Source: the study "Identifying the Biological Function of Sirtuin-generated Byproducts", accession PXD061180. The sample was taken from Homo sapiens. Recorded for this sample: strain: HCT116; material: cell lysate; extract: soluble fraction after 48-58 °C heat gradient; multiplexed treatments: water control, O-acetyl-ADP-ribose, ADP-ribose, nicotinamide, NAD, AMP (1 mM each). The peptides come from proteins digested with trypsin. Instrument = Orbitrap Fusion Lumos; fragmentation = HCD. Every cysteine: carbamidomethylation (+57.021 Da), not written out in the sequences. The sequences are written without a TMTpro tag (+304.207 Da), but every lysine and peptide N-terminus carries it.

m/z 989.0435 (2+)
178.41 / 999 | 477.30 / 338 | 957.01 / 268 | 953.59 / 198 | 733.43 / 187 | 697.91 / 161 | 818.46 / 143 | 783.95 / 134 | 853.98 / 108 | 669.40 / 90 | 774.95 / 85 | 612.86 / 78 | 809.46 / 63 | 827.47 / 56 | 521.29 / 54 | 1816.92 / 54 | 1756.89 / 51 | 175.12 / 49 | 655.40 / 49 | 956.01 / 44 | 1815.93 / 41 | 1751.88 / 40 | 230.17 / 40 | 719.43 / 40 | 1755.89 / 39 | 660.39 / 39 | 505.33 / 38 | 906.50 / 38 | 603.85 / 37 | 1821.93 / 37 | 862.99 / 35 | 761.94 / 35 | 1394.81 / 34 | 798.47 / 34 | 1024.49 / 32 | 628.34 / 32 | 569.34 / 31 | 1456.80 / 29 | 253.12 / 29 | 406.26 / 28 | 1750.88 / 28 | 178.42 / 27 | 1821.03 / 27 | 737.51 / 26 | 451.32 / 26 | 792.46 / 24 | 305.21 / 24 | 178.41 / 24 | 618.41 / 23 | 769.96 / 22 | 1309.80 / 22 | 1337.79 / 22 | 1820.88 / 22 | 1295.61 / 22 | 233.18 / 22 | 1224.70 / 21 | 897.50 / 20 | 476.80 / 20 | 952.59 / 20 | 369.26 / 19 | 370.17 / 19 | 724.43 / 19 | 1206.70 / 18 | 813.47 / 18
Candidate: KTDPSSLGATSASF, 99%
Mods: only the fixed ones | Theoretical neutral mass: 1976.0712 Da | Share of listed intensity explained: 35% | Taxon: Homo sapiens | Specificity: one end was not made by the enzyme
Peak identities: 253.12 (y2), 1024.49 (y11), 737.51 (b1), 953.59 (b3), 1224.70 (b6), 1337.79 (b7), 669.40 (b7^2+), 1394.81 (b8), 697.91 (b8^2+), 733.43 (b9^2+), 783.95 (b10^2+), 827.47 (b11^2+), 862.99 (b12^2+), 906.50 (b13^2+), 1206.70 (b6-H2O), 660.39 (b7-H2O^2+), 724.43 (b9-H2O^2+), 774.95 (b10-H2O^2+), 818.46 (b11-H2O^2+), 853.98 (b12-H2O^2+), 897.50 (b13-H2O^2+), 1309.80 (a7), 305.21 (intact tag)